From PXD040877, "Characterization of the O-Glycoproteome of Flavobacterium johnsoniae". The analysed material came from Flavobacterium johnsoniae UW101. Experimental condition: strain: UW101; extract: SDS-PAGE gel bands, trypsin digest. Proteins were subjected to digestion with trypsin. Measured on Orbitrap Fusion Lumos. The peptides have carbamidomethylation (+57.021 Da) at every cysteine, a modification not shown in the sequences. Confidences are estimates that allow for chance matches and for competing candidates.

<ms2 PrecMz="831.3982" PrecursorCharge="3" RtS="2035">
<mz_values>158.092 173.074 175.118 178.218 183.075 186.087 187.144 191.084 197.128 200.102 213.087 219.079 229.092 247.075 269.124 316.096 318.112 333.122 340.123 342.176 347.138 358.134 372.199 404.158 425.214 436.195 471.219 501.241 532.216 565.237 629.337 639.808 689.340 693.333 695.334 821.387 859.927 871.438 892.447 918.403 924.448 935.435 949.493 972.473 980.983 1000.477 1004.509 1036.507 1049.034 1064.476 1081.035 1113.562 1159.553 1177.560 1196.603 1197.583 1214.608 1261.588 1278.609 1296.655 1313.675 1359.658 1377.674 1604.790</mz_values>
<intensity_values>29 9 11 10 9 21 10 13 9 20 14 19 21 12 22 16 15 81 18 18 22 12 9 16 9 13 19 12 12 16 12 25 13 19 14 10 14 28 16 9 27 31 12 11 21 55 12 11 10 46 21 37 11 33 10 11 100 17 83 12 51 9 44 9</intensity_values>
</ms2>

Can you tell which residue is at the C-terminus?
The residue is arginine (R).

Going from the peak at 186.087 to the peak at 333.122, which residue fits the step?
The interval measures 147.035 and matches methionine (M) with oxidation, residue mass 147.035.

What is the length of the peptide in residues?
It has 21 residues.

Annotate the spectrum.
{"a2": 158.092, "y1": 175.118, "b2": 186.087, "internal AM[Oxidation]-CO": 191.084, "internal AQ": 200.102, "internal AM[Oxidation]": 219.079, "internal NN": 229.092, "b3-CH4SO": 269.124, "b3-NH3": 316.096, "b3": 333.122, "internal ENN-H2O": 340.123, "internal NNL": 342.176, "internal M[Oxidation]AQ": 347.138, "internal ENN": 358.134, "y3-CH4SO": 372.199, "b4": 404.158, "y3": 436.195, "internal IENN": 471.219, "y4-CH4SO": 501.241, "b5": 532.216, "y4": 565.237, "y5-CH4SO": 629.337, "y10++": 639.808, "y11++": 689.340, "y5": 693.333, "y6": 821.387, "y14++": 859.927, "y7-CH4SO": 871.438, "y15-CH4SO++": 892.447, "y7-NH3": 918.403, "y15++": 924.448, "y7": 935.435, "y16-NH3++": 972.473, "y16++": 980.983, "y8-CH4SO": 1000.477, "y17-NH3++": 1036.507, "y8": 1064.476, "y9-CH4SO": 1113.562, "y9": 1177.560, "y10-CH4SO": 1214.608, "y10-NH3": 1261.588, "y10": 1278.609, "y11-CH4SO": 1313.675, "y11-H2O": 1359.658, "y11": 1377.674, "y13": 1604.790}

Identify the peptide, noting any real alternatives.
{"NAM[Oxidation]AQIENNLVTIENQKENM[Oxidation]R": "99%"}

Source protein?
Outer membrane efflux protein (Fjoh_1266, A5FKH5), residues 361 to 381.

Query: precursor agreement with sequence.
m/z (calc) = 831.4005; error = -2.7 ppm.